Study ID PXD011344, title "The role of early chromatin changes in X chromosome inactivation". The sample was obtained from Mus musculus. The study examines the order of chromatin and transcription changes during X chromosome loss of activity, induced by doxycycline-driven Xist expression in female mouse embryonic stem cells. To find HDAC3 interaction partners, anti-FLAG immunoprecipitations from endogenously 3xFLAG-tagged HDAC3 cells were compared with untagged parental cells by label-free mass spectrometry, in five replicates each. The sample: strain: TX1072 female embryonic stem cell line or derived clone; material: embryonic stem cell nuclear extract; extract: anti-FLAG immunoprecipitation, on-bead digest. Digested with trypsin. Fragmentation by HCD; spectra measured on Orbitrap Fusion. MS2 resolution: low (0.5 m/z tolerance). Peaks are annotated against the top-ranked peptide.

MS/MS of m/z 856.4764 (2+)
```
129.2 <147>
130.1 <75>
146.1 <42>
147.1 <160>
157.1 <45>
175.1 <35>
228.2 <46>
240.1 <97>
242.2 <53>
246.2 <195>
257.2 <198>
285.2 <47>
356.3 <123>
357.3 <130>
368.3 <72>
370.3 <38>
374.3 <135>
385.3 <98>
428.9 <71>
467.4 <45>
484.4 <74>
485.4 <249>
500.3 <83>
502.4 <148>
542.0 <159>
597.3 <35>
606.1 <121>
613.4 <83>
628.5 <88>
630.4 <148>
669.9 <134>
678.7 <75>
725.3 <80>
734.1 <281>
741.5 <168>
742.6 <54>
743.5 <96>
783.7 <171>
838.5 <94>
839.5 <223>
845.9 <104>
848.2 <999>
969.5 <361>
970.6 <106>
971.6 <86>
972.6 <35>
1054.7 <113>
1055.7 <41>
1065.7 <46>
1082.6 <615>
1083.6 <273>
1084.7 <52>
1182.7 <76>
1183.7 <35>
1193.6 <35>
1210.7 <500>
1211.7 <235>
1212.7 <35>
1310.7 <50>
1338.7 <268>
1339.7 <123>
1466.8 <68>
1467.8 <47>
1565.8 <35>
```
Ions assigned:
- 147.1: y1
- 246.2: y2
- 374.3: y3
- 502.4: y4
- 630.4: y5
- 743.5: y6
- 971.6: y8
- 285.2: b2
- 500.3: b4
- 628.5: b5
- 741.5: b6
- 969.5: b8
- 1082.6: b9
- 542.0: b9 2+
- 1210.7: b10
- 606.1: b10 2+
- 1338.7: b11
- 669.9: b11 2+
- 1466.8: b12
- 734.1: b12 2+
- 1565.8: b13
- 783.7: b13 2+
- 228.2: y2-H2O
- 356.3: y3-H2O
- 357.3: y3-NH3
- 484.4: y4-H2O
- 613.4: y5-NH3
- 838.5: b7-H2O
- 1065.7: b9-NH3
- 1193.6: b10-NH3
- 257.2: a2
- 1182.7: a10
- 1310.7: a11
- 129.2: a1 or y1-H2O
- 485.4: y4-NH3 or b8 2+
- 839.5: y7-NH3 or b7-NH3
- 742.6: b6 isotope
- 970.6: b8 isotope
- 972.6: y8 isotope
- 1083.6: b9 isotope
- 1211.7: b10 isotope
- 1339.7: b11 isotope
- 1467.8: b12 isotope
Plausible peptides:
1. RQSQQLDLLQQQVK (confidence 99%)
Elemental formula: C72H126N24O24
Intensity explained: 74%
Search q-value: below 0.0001
Protein: Ankycorbin (Rai14, Q9EP71)
Location: 912-925
Protein's organism: Mus musculus
Observed mass: 1710.938 Da
Order not shown by the fragments: R1-Q2, S3-Q4, D7-L8